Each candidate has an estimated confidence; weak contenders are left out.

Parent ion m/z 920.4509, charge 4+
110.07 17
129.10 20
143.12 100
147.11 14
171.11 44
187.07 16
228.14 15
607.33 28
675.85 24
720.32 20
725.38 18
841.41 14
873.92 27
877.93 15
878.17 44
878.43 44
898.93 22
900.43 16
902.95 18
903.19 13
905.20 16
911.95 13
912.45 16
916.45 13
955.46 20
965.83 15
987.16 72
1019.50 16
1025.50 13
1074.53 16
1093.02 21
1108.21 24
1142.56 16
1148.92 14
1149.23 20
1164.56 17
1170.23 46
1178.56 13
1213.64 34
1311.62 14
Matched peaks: 110.07 -> immonium H; 129.10 -> y1-H2O; 143.12 -> a2; 147.11 -> y1; 171.11 -> b2; 187.07 -> int(GE); 228.14 -> b3; 607.33 -> y11^2; 675.85 -> y12^2; 720.32 -> b7; 841.41 -> y15^2; 898.93 -> y16^2; 955.46 -> y17^2; 987.16 -> y26^3; 1019.50 -> y18^2; 1025.50 -> y27^3; 1074.53 -> y28^3; 1093.02 -> y19^2; 1108.21 -> y29^3; 1142.56 -> y20^2; 1170.23 -> y31^3; 1213.64 -> y11
Peptide: AVGETFDPKLHEAVM(ox)QIDSEDHPGNTVVEELQK
Estimated confidence: 0.90
Molecular formula: C158H248N42O57S
Theoretical neutral mass: 3677.7519 Da
Precursor error: +6.1 ppm
Share of listed intensity explained: 64%
Backbone bonds with an ion: 15 of 32
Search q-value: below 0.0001
From protein: Protein GrpE (grpE, A0A8S0VVF0)
Location: 210-242
Precursor neutral mass: 3677.774 Da

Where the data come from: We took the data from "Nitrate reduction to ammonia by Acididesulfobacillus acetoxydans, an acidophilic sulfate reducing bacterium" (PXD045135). Source species: Acididesulfobacillus acetoxydans. Recorded for this sample: strain: DSM 29876; material: cells; medium: anoxic basal medium with glycerol and yeast extract; time: mid-exponential phase; treatment: nitrate as electron acceptor (20 mM nitrate). Proteolytic enzyme: trypsin. Setup: Orbitrap Exploris 480, HCD.